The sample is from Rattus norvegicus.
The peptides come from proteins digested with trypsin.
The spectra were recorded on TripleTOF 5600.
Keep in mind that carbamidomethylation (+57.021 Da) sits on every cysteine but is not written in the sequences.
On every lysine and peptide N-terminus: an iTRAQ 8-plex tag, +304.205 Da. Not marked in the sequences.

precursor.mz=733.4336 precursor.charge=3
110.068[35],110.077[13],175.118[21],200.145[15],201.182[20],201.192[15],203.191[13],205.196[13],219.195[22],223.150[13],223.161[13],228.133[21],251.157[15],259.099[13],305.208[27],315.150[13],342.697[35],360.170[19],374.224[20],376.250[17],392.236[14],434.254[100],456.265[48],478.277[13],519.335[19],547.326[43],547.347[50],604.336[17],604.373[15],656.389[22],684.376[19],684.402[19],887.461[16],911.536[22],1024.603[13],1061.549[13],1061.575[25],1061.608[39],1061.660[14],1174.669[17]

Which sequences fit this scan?
ELHINLIPNKQDR
ID confidence: very strong

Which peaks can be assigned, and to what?
y1 (175.118), internal IN (228.133), b3^2+ (342.697), b1 (434.254), b5^2+ (456.265), internal LHIN (478.277), a2 (519.335), b2 (547.347), b3 (684.402), b5 (911.536), b6 (1024.603), y6 (1061.608), y7 (1174.669)

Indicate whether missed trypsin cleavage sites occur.
After K10; 1 in total.

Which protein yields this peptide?
Heat shock protein HSP 90-alpha (Hsp90aa1, P82995), residues 75 to 87 (shared; other genes: 1).

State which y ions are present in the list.
y1, y6 and y7.